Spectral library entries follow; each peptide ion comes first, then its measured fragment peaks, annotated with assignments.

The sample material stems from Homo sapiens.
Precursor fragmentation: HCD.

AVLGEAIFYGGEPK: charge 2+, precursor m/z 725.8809
  m/z 110.0711: 8
  m/z 129.1016: 6 <y1-H2O>
  m/z 132.1128: 5
  m/z 143.1173: 62 <a2>
  m/z 147.1118: 8 <y1>
  m/z 158.9940: 6
  m/z 171.1124: 98 <b2>
  m/z 192.9214: 8
  m/z 239.1757: 8
  m/z 244.1654: 54 <y2>
  m/z 258.1072: 44 <int GEA>
  m/z 280.9991: 8
  m/z 299.0602: 36
  m/z 300.1522: 12 <int LGE>
  m/z 306.8077: 10
  m/z 306.9897: 11
  m/z 341.2113: 9
  m/z 353.1814: 63
  m/z 359.0262: 14
  m/z 371.1895: 16 <int LGEA>
  m/z 435.6154: 10
  m/z 438.9392: 10
  m/z 447.2226: 10 <y8-NH3++>
  m/z 449.8350: 10
  m/z 466.2636: 21
  m/z 487.2498: 51 <y5>
  m/z 509.9901: 44
  m/z 541.2955: 17 <b6>
  m/z 618.3218: 21
  m/z 644.9566: 10
  m/z 650.3077: 22 <y6>
  m/z 675.3741: 12
  m/z 771.9188: 12
  m/z 797.3795: 100 <y7>
  m/z 858.9260: 12
  m/z 910.4642: 79 <y8>
  m/z 981.5070: 48 <y9>
  m/z 1167.5632: 80 <y11>
  m/z 1280.6464: 42 <y12>
  m/z 1309.9797: 14
  m/z 1406.8575: 12
Estimated confidence: 99%

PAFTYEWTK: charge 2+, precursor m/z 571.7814
  m/z 120.0814: 15 <immonium F>
  m/z 129.1027: 13 <y1-H2O>
  m/z 130.0656: 7
  m/z 130.0867: 11 <y1-NH3>
  m/z 136.0760: 11 <immonium Y>
  m/z 141.1027: 93 <a2>
  m/z 147.1132: 17 <y1>
  m/z 159.0921: 9 <immonium W>
  m/z 169.0976: 100 <b2>
  m/z 187.0723: 6
  m/z 187.1446: 49
  m/z 215.1399: 10
  m/z 221.1294: 3 <int FT-CO>
  m/z 230.1504: 4 <y2-H2O>
  m/z 233.1651: 3
  m/z 237.1243: 4 <int TY-CO>
  m/z 248.1612: 21 <y2>
  m/z 249.1237: 4 <int FT>
  m/z 261.1602: 4
  m/z 265.1190: 5 <int TY>
  m/z 288.1351: 5 <int WT>
  m/z 293.1158: 6 <int YE>
  m/z 300.1560: 5
  m/z 310.1776: 9
  m/z 311.1794: 9
  m/z 316.1661: 19 <b3>
  m/z 330.1683: 5
  m/z 394.1647: 9 <int TYE>
  m/z 399.2057: 7 <b4-H2O>
  m/z 417.2157: 8 <b4>
  m/z 434.2407: 36 <y3>
  m/z 444.6569: 3
  m/z 445.1604: 5
  m/z 454.1638: 3
  m/z 465.2055: 4
  m/z 489.1812: 5
  m/z 489.6802: 6
  m/z 514.2451: 3 <y8-H2O++>
  m/z 535.6962: 5
  m/z 541.2310: 11 <int FTYE>
  m/z 545.2769: 7 <y4-H2O>
  m/z 562.7758: 5 <precursor-H2O++>
  m/z 563.2833: 20 <y4>
  m/z 580.2364: 6
  m/z 599.8212: 6
  m/z 656.3642: 4
  m/z 670.3665: 3
  m/z 681.3032: 3
  m/z 699.3162: 4
  m/z 709.3131: 8
  m/z 726.3464: 29 <y5>
  m/z 728.3368: 4
  m/z 749.3993: 9
  m/z 798.3452: 3
  m/z 808.4962: 3
  m/z 827.3954: 52 <y6>
  m/z 895.5289: 3
  m/z 956.4523: 9 <y7-H2O>
  m/z 974.4646: 96 <y7>
  m/z 982.5637: 10
  m/z 983.5546: 6
  m/z 1027.4871: 6 <y8-H2O>
  m/z 1045.5023: 67 <y8>
  m/z 1111.6057: 4
Estimated confidence: 99%

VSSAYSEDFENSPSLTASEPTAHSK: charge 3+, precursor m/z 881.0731
  m/z 120.0813: 9 <immonium F>
  m/z 121.4024: 6
  m/z 126.1321: 5
  m/z 136.0759: 19 <immonium Y>
  m/z 138.7295: 7
  m/z 159.1131: 20 <a2>
  m/z 165.8211: 7
  m/z 169.0978: 7 <b2-H2O>
  m/z 187.1075: 11 <b2>
  m/z 216.1339: 9 <y2-H2O>
  m/z 232.0040: 8
  m/z 246.1083: 8 <int SSA>
  m/z 254.2755: 9
  m/z 256.1290: 24 <b3-H2O>
  m/z 277.1203: 9 <int FE>
  m/z 284.0109: 16
  m/z 297.0325: 8
  m/z 315.0403: 40
  m/z 327.1669: 18 <b4-H2O>
  m/z 365.8523: 11
  m/z 371.2055: 12 <y3>
  m/z 391.1627: 14 <int FEN>
  m/z 454.9811: 10
  m/z 464.9673: 11
  m/z 480.2499: 12
  m/z 496.9895: 55
  m/z 509.9928: 22
  m/z 590.9031: 12
  m/z 640.3420: 100 <y6>
  m/z 663.3419: 20 <y13++>
  m/z 706.8605: 15 <y14++>
  m/z 707.3386: 13
  m/z 769.3843: 13 <y7>
  m/z 849.7477: 15
  m/z 856.4164: 58 <y8>
  m/z 902.4385: 15
  m/z 927.4509: 76 <y9>
  m/z 1028.5021: 76 <y10>
  m/z 1067.4731: 77 <y20++>
  m/z 1067.9930: 17
  m/z 1141.6051: 14 <y11>
  m/z 1149.0094: 15 <y21++>
  m/z 1149.5250: 40
  m/z 1228.0616: 38 <y23++>
  m/z 1228.5833: 13
  m/z 1270.1519: 14
  m/z 1325.6864: 71 <y13>
Estimated confidence: 99%

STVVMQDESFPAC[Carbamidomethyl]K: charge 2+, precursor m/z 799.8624
  m/z 110.0713: 14
  m/z 120.0806: 15 <immonium F>
  m/z 129.1023: 7 <y1-H2O>
  m/z 136.0751: 10
  m/z 147.1124: 13 <y1>
  m/z 155.1174: 5
  m/z 159.0915: 3
  m/z 161.0917: 5 <a2>
  m/z 171.0760: 11 <b2-H2O>
  m/z 171.1488: 14 <int VV-CO>
  m/z 175.1185: 11
  m/z 189.0867: 9 <b2>
  m/z 199.1436: 8 <int VV>
  m/z 201.1233: 5 <int TV>
  m/z 203.1207: 5 <int VM-CO>
  m/z 219.1124: 3
  m/z 225.1221: 6
  m/z 231.1143: 3 <int VM>
  m/z 242.1486: 3
  m/z 260.1049: 7 <int MQ>
  m/z 270.1146: 3
  m/z 270.1438: 79 <b3-H2O>
  m/z 272.1707: 13
  m/z 288.1547: 35 <b3>
  m/z 307.1431: 18 <y2>
  m/z 323.1352: 3
  m/z 329.1271: 7 <int PAC[Carbamidomethyl]>
  m/z 341.2180: 7
  m/z 359.2277: 9 <a4>
  m/z 369.2137: 6 <b4-H2O>
  m/z 378.1802: 6 <y3>
  m/z 380.1933: 6
  m/z 387.2223: 24 <b4>
  m/z 457.2227: 3 <y4-H2O>
  m/z 466.2757: 3
  m/z 475.2319: 100 <y4>
  m/z 477.2310: 3
  m/z 479.7759: 3
  m/z 525.3207: 3
  m/z 612.3477: 13
  m/z 622.2994: 15 <y5>
  m/z 624.3766: 5
  m/z 666.3456: 3
  m/z 709.3293: 12 <y6>
  m/z 729.3998: 6
  m/z 838.3735: 11 <y7>
  m/z 839.3888: 6
  m/z 855.4506: 12
  m/z 862.4045: 6
  m/z 937.4967: 28
  m/z 953.3989: 25 <y8>
  m/z 956.4565: 7
  m/z 959.5160: 6
  m/z 976.5442: 10
  m/z 1034.5178: 3
  m/z 1053.5825: 6
  m/z 1063.4591: 5
  m/z 1064.4385: 14 <y9-NH3>
  m/z 1081.4620: 18 <y9>
  m/z 1149.6179: 6
  m/z 1212.4938: 38 <y10>
  m/z 1311.5641: 14 <y11>
  m/z 1341.6984: 18
  m/z 1343.6818: 5
Estimated confidence: 99%

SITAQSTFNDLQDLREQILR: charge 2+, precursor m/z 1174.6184
  m/z 173.0919: 6 <int TA>
  m/z 173.1284: 20 <a2>
  m/z 175.1189: 66 <y1>
  m/z 201.1232: 20 <b2>
  m/z 284.1601: 13 <b3-H2O>
  m/z 288.2029: 10 <y2>
  m/z 301.1504: 14 <int TAQ>
  m/z 302.1706: 20 <b3>
  m/z 355.1970: 18 <b4-H2O>
  m/z 357.2493: 10
  m/z 362.1499: 5
  m/z 370.1722: 5
  m/z 373.2078: 11 <b4>
  m/z 401.2864: 7 <y3>
  m/z 464.2898: 22
  m/z 483.2534: 7 <b5-H2O>
  m/z 501.2657: 7 <b5>
  m/z 529.3452: 21 <y4>
  m/z 588.2986: 5 <b6>
  m/z 640.3751: 5 <y5-H2O>
  m/z 642.3745: 100 <y10++>
  m/z 658.3878: 16 <y5>
  m/z 671.3349: 5 <b7-H2O>
  m/z 699.8855: 7 <y11++>
  m/z 741.4120: 7
  m/z 771.4730: 10
  m/z 797.4615: 7 <y6-NH3>
  m/z 830.4380: 6 <y13++>
  m/z 880.9677: 7 <y14++>
  m/z 885.5475: 5
  m/z 910.5456: 19 <y7-NH3>
  m/z 924.4828: 8 <y15++>
  m/z 927.5726: 79 <y7>
  m/z 988.5158: 6 <y16++>
  m/z 1024.0317: 6 <y17++>
  m/z 1024.5193: 6
  m/z 1025.5724: 15 <y8-NH3>
  m/z 1042.5991: 6 <y8>
  m/z 1065.4838: 8 <b10>
  m/z 1074.5574: 9 <y18++>
  m/z 1076.5702: 6
  m/z 1110.6278: 15
  m/z 1131.5054: 9
  m/z 1132.5261: 66
  m/z 1144.0930: 6
  m/z 1152.6008: 29
  m/z 1153.6298: 15 <y9-NH3>
  m/z 1156.6068: 6
  m/z 1157.4932: 6
  m/z 1157.6210: 7
  m/z 1158.5051: 50
  m/z 1159.6067: 10
  m/z 1165.6085: 34 <precursor-H2O++>
  m/z 1166.1046: 63 <precursor-NH3++>
  m/z 1266.7183: 15 <y10-NH3>
  m/z 1283.7413: 29 <y10>
  m/z 1381.7426: 9 <y11-NH3>
  m/z 1421.6556: 6 <b13>
  m/z 1495.7866: 17 <y12-NH3>
  m/z 1642.8549: 14 <y13-NH3>
  m/z 1690.8398: 5 <b15>
  m/z 1743.8964: 12 <y14-NH3>
  m/z 1819.8856: 5 <b16>
  m/z 1830.9343: 18 <y15-NH3>
Estimated confidence: 99%

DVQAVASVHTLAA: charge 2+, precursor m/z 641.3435
  m/z 161.0922: 29 <y2>
  m/z 169.1339: 41
  m/z 187.1083: 39 <a2>
  m/z 200.1031: 13 <int QA>
  m/z 215.1033: 33 <b2>
  m/z 215.1379: 7 <int TL>
  m/z 217.1374: 86
  m/z 243.1338: 16
  m/z 245.1323: 88
  m/z 261.1570: 10
  m/z 283.1407: 12
  m/z 299.1731: 5 <int VQA>
  m/z 315.0407: 20
  m/z 327.1674: 10
  m/z 343.1617: 61 <b3>
  m/z 358.2168: 11
  m/z 396.2283: 14
  m/z 414.1985: 93 <b4>
  m/z 471.9894: 8
  m/z 481.2689: 8
  m/z 487.2596: 10
  m/z 489.7736: 9
  m/z 496.2526: 13 <b10-NH3++>
  m/z 496.9880: 8
  m/z 504.7602: 7 <b10++>
  m/z 512.2857: 19 <y5>
  m/z 513.2697: 44 <b5>
  m/z 518.7363: 25
  m/z 525.2927: 35 <y11-H2O++>
  m/z 534.2979: 17 <y11++>
  m/z 538.2981: 9
  m/z 539.0051: 7
  m/z 547.3021: 10
  m/z 548.2668: 17
  m/z 561.2991: 8 <b11++>
  m/z 584.3063: 13 <b6>
  m/z 591.3246: 8
  m/z 609.3331: 22
  m/z 611.3507: 11 <y6>
  m/z 633.3496: 9
  m/z 663.2879: 21
  m/z 664.3004: 9
  m/z 666.3611: 4
  m/z 680.3721: 23 <y7-H2O>
  m/z 698.3838: 37 <y7>
  m/z 751.4151: 10 <y8-H2O>
  m/z 769.4218: 90 <y8>
  m/z 779.4419: 20
  m/z 794.3384: 45
  m/z 830.4767: 4
  m/z 850.4858: 15 <y9-H2O>
  m/z 868.4927: 41 <y9>
  m/z 887.4974: 25
  m/z 905.3723: 9
  m/z 923.3773: 73
  m/z 939.5301: 58 <y10>
  m/z 1008.5181: 12 <b10>
  m/z 1036.4622: 100
  m/z 1067.5953: 11 <y11>
  m/z 1069.6008: 5
  m/z 1103.6014: 9 <b11-H2O>
  m/z 1104.5891: 7
  m/z 1121.6073: 18 <b11>
  m/z 1168.5143: 9
Estimated confidence: 99%